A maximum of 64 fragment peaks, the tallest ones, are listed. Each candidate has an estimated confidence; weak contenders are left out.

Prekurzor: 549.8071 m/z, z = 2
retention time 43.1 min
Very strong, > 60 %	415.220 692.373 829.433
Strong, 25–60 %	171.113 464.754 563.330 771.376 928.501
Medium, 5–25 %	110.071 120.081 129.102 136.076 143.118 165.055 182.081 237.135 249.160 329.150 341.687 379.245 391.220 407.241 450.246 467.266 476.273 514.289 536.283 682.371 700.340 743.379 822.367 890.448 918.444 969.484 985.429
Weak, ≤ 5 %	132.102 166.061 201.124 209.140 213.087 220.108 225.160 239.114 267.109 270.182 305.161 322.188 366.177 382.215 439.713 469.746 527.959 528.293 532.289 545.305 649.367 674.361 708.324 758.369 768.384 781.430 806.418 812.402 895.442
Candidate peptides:
* AVVHEIQRF - almost certain, 99%
PTMs: none; Chemical formula: C50H79N15O13; Calculated monoisotopic mass: 1097.5982 Da; Mass error: +1.3 ppm; Share of listed intensity explained: 67%; Cleavages seen: 8 of 8; Source protein: Cytochrome P450 2E1 (CYP2E1, P05181); Location: 352-360; Observed mass: 1097.600 Da
Interpreted peaks: 110.071 (imm(H)); 120.081 (imm(F)); 143.118 (a2+); 171.113 (b2+); 209.140 (int VH-CO); 237.135 (int VH); 239.114 (int HE-CO); 267.109 (int HE); 270.182 (b3+); 305.161 (y2-NH3+); 322.188 (y2+); 366.177 (int VHE); 379.245 (a4+); 407.241 (b4+); 415.220 (y6++); 450.246 (y3+); 464.754 (y7++); 467.266 (b8++); 514.289 (y8++); 536.283 (b5+); 563.330 (y4+); 649.367 (b6+); 674.361 (y5-H2O+); 692.373 (y5+); 812.402 (y6-NH3+); 829.433 (y6+); 928.501 (y7+)

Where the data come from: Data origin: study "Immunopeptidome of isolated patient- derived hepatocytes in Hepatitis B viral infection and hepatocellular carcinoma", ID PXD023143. Material from Homo sapiens was analysed. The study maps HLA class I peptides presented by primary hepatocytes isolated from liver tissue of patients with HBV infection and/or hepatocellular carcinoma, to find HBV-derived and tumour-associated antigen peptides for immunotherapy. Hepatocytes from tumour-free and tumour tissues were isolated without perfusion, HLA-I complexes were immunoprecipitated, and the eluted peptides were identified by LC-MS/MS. Data were acquired on peptides that had not been treated with a protease. The peptide ions were fragmented by HCD; the mass spectrometer was Orbitrap Fusion Lumos.